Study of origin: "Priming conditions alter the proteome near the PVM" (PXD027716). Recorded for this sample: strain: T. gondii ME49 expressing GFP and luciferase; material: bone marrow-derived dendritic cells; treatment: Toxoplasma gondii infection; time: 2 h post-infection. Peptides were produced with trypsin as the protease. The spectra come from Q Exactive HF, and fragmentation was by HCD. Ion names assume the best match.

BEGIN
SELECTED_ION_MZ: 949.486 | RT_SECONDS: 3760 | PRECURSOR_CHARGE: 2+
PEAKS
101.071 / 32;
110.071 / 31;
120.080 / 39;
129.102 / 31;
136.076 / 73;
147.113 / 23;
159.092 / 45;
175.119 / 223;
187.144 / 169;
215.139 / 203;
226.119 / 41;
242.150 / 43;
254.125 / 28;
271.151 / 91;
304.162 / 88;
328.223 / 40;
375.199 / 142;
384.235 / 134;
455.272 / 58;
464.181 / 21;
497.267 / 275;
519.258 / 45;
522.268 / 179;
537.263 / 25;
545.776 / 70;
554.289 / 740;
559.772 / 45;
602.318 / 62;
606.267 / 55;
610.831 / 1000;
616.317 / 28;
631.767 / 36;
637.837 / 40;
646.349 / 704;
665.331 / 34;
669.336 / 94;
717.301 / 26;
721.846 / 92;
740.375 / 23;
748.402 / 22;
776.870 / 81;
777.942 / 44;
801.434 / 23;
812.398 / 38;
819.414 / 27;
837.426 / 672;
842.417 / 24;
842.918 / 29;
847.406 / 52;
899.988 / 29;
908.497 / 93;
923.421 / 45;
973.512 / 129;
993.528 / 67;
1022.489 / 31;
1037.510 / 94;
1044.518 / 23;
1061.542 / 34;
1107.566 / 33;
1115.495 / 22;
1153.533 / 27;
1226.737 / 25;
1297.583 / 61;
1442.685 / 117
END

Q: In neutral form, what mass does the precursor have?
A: 1896.957 Da, from (m/z − 1.00728) × 2.

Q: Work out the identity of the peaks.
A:
y1 +R	175.119
y2 +E	304.162
y3 +A	375.199
y4 +F	522.268
y5 +F	669.336
y6 +A	740.375
y7 +P	837.426
y8 +R	993.528
y8++	497.267
y9 +N	1107.566
y9++	554.289
y10++ +L	610.831
y11++ +A	646.349
y12 +C[Trioxidation]	1442.685
y12++	721.846
y14++ +LQ	842.417
b2 +TI	215.139
b3 +L	328.223
b9	1061.542
y7-H2O	819.414
y9-NH3++	545.776
y10-NH3++	602.318
y11-NH3++	637.837
y13-H2O++	776.870
b9-NH3	1044.518
a2	187.144
internal LQ	242.150
internal NR	271.151
internal LNR	384.235
internal ALNR	455.272
internal LQC[Trioxidation]A	464.181
Q immonium	101.071
F immonium	120.080
y14++ isotope	842.918

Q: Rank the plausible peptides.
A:
1) TILQC[Trioxidation]ALNRPAFFAER | strong, 90%

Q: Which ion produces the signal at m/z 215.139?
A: The peak at m/z 215.139 belongs to b2, i.e. the first 2 residues (TI), charge 1+.

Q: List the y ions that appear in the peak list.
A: y1, y2, y3, y4, y5, y6, y7, y8, y9, y10, y11, y12 and y14.